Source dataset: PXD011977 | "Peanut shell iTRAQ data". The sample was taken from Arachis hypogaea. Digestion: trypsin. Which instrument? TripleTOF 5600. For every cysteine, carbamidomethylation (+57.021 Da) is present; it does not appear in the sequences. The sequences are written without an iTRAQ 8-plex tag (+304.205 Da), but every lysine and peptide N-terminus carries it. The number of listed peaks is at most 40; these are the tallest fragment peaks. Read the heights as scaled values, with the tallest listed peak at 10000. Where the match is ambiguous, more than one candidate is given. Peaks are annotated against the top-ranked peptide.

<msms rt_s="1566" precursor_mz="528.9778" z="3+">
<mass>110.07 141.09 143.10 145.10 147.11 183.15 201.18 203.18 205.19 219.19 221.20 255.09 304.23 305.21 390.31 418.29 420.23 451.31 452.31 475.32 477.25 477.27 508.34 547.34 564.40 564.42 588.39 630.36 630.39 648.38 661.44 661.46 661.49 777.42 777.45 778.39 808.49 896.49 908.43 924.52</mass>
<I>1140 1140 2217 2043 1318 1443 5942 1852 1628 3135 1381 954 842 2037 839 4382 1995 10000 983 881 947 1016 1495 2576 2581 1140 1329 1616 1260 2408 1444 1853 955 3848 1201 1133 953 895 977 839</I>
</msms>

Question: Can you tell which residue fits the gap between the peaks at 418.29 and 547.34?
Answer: Subtraction gives 129.05, which matches the residue mass of glutamate (E) (129.04).

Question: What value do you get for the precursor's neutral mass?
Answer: The m/z less the proton mass (1.00728), all multiplied by 3, is 1583.912 Da.

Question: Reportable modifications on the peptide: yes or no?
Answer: None to report.

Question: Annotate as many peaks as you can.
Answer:
451.31 y1
564.40 y2
661.46 y3
808.49 y4
418.29 b1
547.34 b2
648.38 b3
777.42 b4
924.52 b5
630.39 b3-H2O
390.31 a1
896.49 a5
305.21 intact tag

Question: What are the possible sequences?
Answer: {"IETEFPIK": 0.99}

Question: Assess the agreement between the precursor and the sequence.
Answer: Theory gives m/z 528.9867; the error is then -16.9 ppm.